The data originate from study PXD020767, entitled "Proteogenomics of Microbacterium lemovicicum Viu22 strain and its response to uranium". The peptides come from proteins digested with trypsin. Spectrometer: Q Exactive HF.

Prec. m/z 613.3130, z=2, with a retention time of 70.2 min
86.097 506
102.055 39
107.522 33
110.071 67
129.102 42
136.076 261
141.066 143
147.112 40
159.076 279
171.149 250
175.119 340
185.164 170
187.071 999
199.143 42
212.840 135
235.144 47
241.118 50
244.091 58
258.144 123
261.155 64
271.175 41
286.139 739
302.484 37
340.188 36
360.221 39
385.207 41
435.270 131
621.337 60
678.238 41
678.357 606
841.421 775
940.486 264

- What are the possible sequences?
  * GEVVYGGEFLR, probability 0.99

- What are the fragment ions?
  86.097	imm(L/I)
102.055	imm(E)
136.076	imm(Y)
159.076	a2
171.149	internal VV-28
175.119	y1
187.071	b2
199.143	internal VV
244.091	internal GGE
258.144	a3
271.175	y2-17
286.139	b3
385.207	b4
435.270	y3
621.337	y5
678.357	y6
841.421	y7
940.486	y8

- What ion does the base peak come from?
  m/z 187.071 is b2: the first 2 residues (GE), charge 1+.